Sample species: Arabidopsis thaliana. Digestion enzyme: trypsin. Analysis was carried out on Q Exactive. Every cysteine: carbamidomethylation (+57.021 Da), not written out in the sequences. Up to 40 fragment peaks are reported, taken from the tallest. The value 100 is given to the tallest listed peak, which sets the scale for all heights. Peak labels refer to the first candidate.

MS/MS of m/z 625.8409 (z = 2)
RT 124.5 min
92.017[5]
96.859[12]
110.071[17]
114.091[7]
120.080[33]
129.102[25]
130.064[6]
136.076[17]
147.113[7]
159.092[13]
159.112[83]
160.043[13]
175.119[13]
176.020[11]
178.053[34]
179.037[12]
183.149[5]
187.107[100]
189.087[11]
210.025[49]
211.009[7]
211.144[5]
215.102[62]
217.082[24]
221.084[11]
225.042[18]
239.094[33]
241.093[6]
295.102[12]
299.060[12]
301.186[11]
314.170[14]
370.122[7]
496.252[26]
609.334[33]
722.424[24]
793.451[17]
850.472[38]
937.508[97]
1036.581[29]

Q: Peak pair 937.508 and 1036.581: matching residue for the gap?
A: Difference 99.073, in line with valine (V) (residue mass 99.068).

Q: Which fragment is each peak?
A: 120.08 [Imm-F], 175.12 [y1], 187.11 [a2], 215.10 [b2], 314.17 [b3], 496.25 [y4], 609.33 [y5], 722.42 [y6], 793.45 [y7], 850.47 [y8], 937.51 [y9], 1036.58 [y10]

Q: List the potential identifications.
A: DVVSGALISFSR (prob. 0.99)

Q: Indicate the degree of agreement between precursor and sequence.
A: theoretical_mz=625.8406; error=+0.5 ppm.

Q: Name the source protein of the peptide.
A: Chloride channel protein CLC-c (CLC-C, Q96282), residues 601 to 612; the same sequence is also encoded elsewhere (other genes: 3).